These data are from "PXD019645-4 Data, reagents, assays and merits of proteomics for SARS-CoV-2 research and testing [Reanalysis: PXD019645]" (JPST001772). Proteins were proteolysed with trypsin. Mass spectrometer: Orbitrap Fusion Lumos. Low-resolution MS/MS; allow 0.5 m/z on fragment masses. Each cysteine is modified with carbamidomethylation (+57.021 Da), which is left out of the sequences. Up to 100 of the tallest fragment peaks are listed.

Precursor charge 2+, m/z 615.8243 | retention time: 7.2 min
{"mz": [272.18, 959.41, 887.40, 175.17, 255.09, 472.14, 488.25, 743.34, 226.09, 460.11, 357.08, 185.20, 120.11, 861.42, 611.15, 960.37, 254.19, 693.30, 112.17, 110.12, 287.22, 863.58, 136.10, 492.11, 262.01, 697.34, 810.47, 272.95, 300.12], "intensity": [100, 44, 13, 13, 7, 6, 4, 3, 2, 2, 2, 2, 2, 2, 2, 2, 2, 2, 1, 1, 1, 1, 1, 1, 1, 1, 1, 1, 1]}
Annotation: 175.17 y1 +R; 272.18 y2 +P; 743.34 y6; 488.25 b4; 959.41 b8; 255.09 y2-NH3; 120.11 immonium F; 960.37 b8 13C
Candidate: LAFRPQMDPR
Reliability: firm
Elemental formula: C54H87N17O14S; Error: +0.1 ppm; Explained intensity: 78%; Cleavages seen: 3 of 9; Measured neutral mass: 1229.634 Da; Residues the ladder does not order: L1-R4, P5-D8